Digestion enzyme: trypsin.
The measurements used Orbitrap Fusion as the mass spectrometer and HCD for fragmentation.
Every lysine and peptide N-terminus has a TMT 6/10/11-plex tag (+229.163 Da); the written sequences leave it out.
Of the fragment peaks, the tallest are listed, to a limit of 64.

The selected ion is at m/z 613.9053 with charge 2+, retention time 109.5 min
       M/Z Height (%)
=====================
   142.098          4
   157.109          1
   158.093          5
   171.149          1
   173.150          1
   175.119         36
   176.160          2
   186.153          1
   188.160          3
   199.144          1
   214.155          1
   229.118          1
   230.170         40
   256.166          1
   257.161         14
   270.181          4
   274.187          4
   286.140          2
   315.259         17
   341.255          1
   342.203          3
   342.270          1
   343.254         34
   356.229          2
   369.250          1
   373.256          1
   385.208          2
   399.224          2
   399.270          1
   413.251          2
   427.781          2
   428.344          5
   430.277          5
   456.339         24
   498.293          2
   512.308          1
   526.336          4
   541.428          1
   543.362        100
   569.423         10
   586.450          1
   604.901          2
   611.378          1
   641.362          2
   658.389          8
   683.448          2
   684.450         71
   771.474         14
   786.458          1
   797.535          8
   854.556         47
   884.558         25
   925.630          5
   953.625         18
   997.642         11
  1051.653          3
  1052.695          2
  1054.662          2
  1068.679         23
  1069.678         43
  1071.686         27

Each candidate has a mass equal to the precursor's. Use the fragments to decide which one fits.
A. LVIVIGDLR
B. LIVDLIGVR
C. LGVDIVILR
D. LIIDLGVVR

Chosen: D (LIIDLGVVR). The counts of b and y ions that match are 4 for A, 8 for B, 4 for C and 16 for D.

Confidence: confident
Annotation:
- y1, 175.119
- y2, 274.187
- y3, 373.256
- y4, 430.277
- y5, 543.362
- y6, 658.389
- y7, 771.474
- y8, 884.558
- b1, 343.254
- b2, 456.339
- b3, 569.423
- b4, 684.450
- b5, 797.535
- b6, 854.556
- b7, 953.625
- b8, 1052.695
- y1-H2O, 157.109
- y1-NH3, 158.093
- y2-NH3, 257.161
- y3-NH3, 356.229
- y4-NH3, 413.251
- y5-NH3, 526.336
- y6-NH3, 641.362
- a1, 315.259
- a2, 428.344
- a3, 541.428
- a7, 925.630
- prec-H2O 2+, 604.901
- int. VV-CO, 171.149
- int. VV, 199.144
- int. ID, 229.118
- int. GVV, 256.166
- int. LGV, 270.181
- int. DLG, 286.140
- int. IID, 342.203
- int. LGVV, 369.250
- int. DLGV, 385.208
- int. IDLG, 399.224
- intact tag, 230.170